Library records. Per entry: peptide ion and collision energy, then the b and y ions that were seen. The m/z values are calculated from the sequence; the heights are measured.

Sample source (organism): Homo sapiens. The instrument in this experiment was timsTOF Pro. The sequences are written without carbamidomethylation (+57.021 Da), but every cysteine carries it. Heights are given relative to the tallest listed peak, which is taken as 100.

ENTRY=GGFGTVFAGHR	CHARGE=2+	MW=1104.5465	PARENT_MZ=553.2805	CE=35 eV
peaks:
440.236; 45 (y4)
587.305; 65 (y5)
686.373; 57 (y6)
787.421; 70 (y7)
844.442; 100 (y8)
END

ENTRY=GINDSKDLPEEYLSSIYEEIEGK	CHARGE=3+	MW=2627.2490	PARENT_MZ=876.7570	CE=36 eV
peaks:
204.134; 82 (y2)
333.177; 78 (y3)
575.304; 45 (y5)
599.783; 25 (b11^2)
615.310; 33 (b6)
681.315; 66 (b12^2)
704.346; 17 (y6)
715.856; 77 (y12^2)
737.857; 100 (b13^2)
780.377; 49 (y13^2)
781.373; 6 (b14^2)
843.421; 52 (b8)
867.409; 16 (y7)
893.425; 64 (y15^2)
940.473; 58 (b9)
980.494; 6 (y8)
1067.526; 83 (y9)
1069.516; 6 (b10)
1154.558; 68 (y10)
1172.558; 40 (y20^2)
1198.559; 46 (b11)
1267.642; 18 (y11)
END

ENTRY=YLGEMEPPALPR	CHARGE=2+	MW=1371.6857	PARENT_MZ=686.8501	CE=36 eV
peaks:
334.176; 41 (b3)
385.256; 100 (y3)
553.346; 68 (y5)
594.259; 55 (b5)
650.398; 67 (y6)
779.441; 89 (y7)
910.482; 55 (y8)
1039.524; 33 (y9)
1096.546; 63 (y10)
1101.529; 72 (b10)
END

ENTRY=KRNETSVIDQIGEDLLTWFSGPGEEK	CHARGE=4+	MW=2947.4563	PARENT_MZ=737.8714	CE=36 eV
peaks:
408.222; 77 (b7^2)
462.219; 52 (y4)
522.278; 66 (b9^2)
559.272; 41 (y5)
586.307; 71 (b10^2)
616.294; 60 (y6)
642.849; 100 (b11^2)
671.360; 82 (b12^2)
703.326; 78 (y7)
716.369; 30 (b6)
793.394; 69 (b14^2)
815.437; 29 (b7)
849.936; 63 (b15^2)
850.394; 87 (y8)
957.002; 43 (b17^2)
1036.473; 74 (y9)
1043.548; 60 (b9)
1050.042; 80 (b18^2)
1137.521; 39 (y10)
1272.640; 28 (b23^2)
1470.755; 35 (b13)
END

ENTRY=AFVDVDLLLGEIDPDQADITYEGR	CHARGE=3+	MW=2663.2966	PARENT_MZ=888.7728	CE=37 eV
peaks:
361.183; 34 (y3)
433.208; 69 (b4)
524.246; 62 (y4)
532.277; 41 (b5)
625.294; 55 (y5)
632.794; 100 (y11^2)
690.307; 91 (y12^2)
738.378; 45 (y6)
746.849; 6 (y13^2)
760.388; 51 (b7)
811.371; 34 (y14^2)
839.881; 37 (y15^2)
853.405; 50 (y7)
873.472; 8 (b8)
924.442; 48 (y8)
986.556; 45 (b9)
1009.508; 68 (y18^2)
1052.501; 28 (y9)
1264.580; 11 (y11)
1379.607; 16 (y12)
END

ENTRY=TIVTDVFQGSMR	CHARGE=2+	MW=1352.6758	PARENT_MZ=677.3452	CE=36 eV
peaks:
215.139; 82 (b2)
306.159; 43 (y2)
314.207; 60 (b3)
450.213; 69 (y4)
530.282; 40 (b5)
578.271; 55 (y5)
629.350; 33 (b6)
725.340; 61 (y6)
824.408; 100 (y7)
939.435; 61 (y8)
1040.483; 78 (y9)
1139.551; 58 (y10)
END

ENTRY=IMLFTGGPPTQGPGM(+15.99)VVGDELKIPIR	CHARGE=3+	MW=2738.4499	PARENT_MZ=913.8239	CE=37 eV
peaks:
358.216; 30 (b3)
385.256; 100 (y3)
505.284; 35 (b4)
619.877; 60 (y11^2)
720.375; 22 (b7)
798.943; 26 (y15^2)
862.972; 49 (y16^2)
913.496; 55 (y17^2)
914.480; 57 (b9)
1010.548; 64 (y19^2)
1015.528; 25 (b10)
1039.059; 44 (y20^2)
1040.610; 30 (y9)
1067.570; 38 (y21^2)
1118.094; 87 (y22^2)
1139.678; 8 (y10)
1248.170; 9 (y24^2)
END

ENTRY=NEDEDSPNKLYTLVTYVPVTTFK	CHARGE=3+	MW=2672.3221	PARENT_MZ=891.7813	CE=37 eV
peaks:
244.093; 77 (b2)
395.229; 16 (y3)
396.237; 70 (y7^2)
496.277; 72 (y4)
515.210; 96 (b9^2)
528.292; 59 (y9^2)
571.752; 95 (b10^2)
577.826; 70 (y10^2)
603.189; 91 (b5)
653.283; 89 (b11^2)
690.221; 38 (b6)
692.398; 96 (y6)
703.807; 100 (b12^2)
760.349; 73 (b13^2)
791.466; 33 (y7)
809.883; 70 (b14^2)
860.407; 87 (b15^2)
901.317; 59 (b8)
941.939; 62 (b16^2)
954.529; 76 (y8)
1029.412; 76 (b9)
1055.577; 91 (y9)
1154.646; 56 (y10)
1215.626; 72 (y21^2)
1267.730; 16 (y11)
1305.559; 81 (b11)
1368.777; 8 (y12)
1406.607; 19 (b12)
END

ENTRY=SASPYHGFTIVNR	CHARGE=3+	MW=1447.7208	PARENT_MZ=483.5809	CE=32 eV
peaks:
388.230; 77 (y3)
501.314; 38 (y4)
602.317; 61 (y10^2)
602.362; 46 (y5)
749.430; 37 (y6)
806.452; 100 (y7)
943.511; 46 (y8)
END

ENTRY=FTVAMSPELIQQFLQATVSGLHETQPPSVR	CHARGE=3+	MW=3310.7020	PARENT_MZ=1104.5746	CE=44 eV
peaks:
419.229; 76 (b4)
550.269; 45 (b5)
555.325; 40 (y5)
637.301; 48 (b6)
683.383; 26 (y6)
734.354; 16 (b7)
789.915; 49 (y15^2)
1089.565; 25 (b10)
1112.079; 44 (y20^2)
1168.621; 100 (y21^2)
1307.670; 34 (y12)
1338.211; 34 (y24^2)
1381.727; 53 (y25^2)
1447.247; 20 (y26^2)
END

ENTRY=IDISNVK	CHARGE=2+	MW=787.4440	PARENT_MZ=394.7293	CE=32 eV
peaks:
229.118; 77 (b2)
246.181; 100 (y2)
360.224; 55 (y3)
447.256; 88 (y4)
560.340; 41 (y5)
675.367; 77 (y6)
END

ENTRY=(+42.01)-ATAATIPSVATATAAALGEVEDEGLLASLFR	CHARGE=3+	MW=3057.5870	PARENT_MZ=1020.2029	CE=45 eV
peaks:
286.140; 47 (b3)
322.187; 48 (y2)
357.177; 40 (b4)
435.271; 63 (y3)
458.225; 84 (b5)
522.303; 50 (y4)
571.309; 42 (b6)
593.341; 47 (y5)
668.361; 34 (b7)
706.425; 44 (y6)
755.393; 27 (b8)
767.891; 69 (y14^2)
819.509; 66 (y7)
824.433; 100 (y15^2)
854.462; 6 (b9)
876.530; 63 (y8)
895.470; 28 (y17^2)
925.499; 53 (b10)
1005.573; 34 (y9)
1026.547; 21 (b11)
1120.600; 80 (y10)
1244.650; 76 (y25^2)
1249.642; 28 (y11)
1301.192; 52 (y26^2)
1348.711; 6 (y12)
1387.234; 37 (y28^2)
1534.775; 32 (y14)
1647.859; 26 (y15)
END

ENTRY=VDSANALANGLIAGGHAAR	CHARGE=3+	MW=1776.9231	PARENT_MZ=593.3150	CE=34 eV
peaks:
568.295; 100 (y6)
639.332; 26 (y7)
703.387; 85 (y15^2)
752.416; 34 (y8)
865.500; 62 (y9)
1036.565; 74 (y11)
1532.782; 10 (b17)
END

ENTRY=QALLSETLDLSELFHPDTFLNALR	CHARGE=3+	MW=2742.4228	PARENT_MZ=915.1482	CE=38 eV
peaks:
313.187; 53 (b3)
642.346; 53 (b6)
722.391; 53 (y12^2)
1001.026; 23 (y17^2)
1046.563; 80 (y9)
1051.549; 91 (y18^2)
1116.071; 90 (y19^2)
1159.587; 74 (y20^2)
1216.129; 9 (y21^2)
1272.671; 100 (y22^2)
1300.663; 64 (b12)
1308.189; 94 (y23^2)
END